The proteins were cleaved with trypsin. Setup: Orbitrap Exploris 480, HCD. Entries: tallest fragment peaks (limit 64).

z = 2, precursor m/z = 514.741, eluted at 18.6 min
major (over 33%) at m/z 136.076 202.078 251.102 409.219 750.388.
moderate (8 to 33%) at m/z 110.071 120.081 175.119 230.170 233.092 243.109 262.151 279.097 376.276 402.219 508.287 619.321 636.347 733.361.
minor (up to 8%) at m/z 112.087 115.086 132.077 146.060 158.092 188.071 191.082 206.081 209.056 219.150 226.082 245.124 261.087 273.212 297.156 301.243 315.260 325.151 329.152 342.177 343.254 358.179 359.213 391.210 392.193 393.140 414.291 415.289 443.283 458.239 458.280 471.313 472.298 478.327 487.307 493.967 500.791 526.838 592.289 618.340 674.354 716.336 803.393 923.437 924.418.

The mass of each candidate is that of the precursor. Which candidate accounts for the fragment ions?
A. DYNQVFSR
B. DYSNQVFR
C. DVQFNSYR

Candidate A: DYNQVFSR. Number of matched b and y ions: 8 for A, 3 for B and 1 for C.

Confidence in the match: 0.99
Annotated peaks: {"a2": 251.102, "y6": 750.388, "imm. Y": 136.076, "y3": 409.219, "y4": 508.287, "y5": 636.347, "y1": 175.119, "internal-NQ": 243.109, "y6-NH3": 733.361, "y2": 262.151, "b2": 279.097, "imm. F": 120.081, "y5-NH3": 619.321, "internal-NQV": 342.177, "y2-NH3": 245.124, "y3-NH3": 392.193, "y1-NH3": 158.092, "b2-H2O": 261.087, "y3-H2O": 391.210, "y5-H2O": 618.340, "b3": 393.140, "imm. R-NH3": 112.087}